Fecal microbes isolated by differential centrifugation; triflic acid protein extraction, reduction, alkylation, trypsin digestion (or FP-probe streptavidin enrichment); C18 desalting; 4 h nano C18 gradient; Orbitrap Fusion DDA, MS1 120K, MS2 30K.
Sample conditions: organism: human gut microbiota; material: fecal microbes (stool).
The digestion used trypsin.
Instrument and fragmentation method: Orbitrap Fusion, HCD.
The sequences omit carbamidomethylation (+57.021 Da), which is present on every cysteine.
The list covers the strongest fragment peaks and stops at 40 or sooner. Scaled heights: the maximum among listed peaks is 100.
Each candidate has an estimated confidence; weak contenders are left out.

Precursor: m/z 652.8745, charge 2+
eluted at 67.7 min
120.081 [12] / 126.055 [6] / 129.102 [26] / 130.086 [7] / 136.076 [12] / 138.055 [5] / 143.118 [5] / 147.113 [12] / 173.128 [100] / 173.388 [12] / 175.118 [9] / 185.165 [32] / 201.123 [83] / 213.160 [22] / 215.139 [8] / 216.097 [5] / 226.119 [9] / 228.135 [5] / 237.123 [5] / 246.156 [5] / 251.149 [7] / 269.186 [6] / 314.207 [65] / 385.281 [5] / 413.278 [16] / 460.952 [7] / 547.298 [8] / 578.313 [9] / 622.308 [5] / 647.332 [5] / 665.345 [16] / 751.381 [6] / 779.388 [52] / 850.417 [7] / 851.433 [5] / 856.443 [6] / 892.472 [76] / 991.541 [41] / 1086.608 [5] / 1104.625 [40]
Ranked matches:
1) TVLVINSGSSSIK [near certain, 99%]
Modifications: none
Mass error: -0.2 ppm
Explained intensity: 81%
Bond coverage: 7 of 12
Order not fixed by the main ion series: T1-V2, G8-I12
Annotation: 173.128 is a(2) | 201.123 is b(2) | 892.472 is y(9) | 314.207 is b(3) | 779.388 is y(8) | 991.541 is y(10) | 1104.625 is y(11) | 185.165 is VL-CO internal | 129.102 is y(1)-H2O | 213.160 is VL internal | 665.345 is y(7) | 413.278 is b(4) | 147.113 is y(1) | 578.313 is y(6) | 130.086 is y(1)-NH3 | 385.281 is a(4) | 1086.608 is y(11)-H2O | 647.332 is y(7)-H2O | 228.135 is IN internal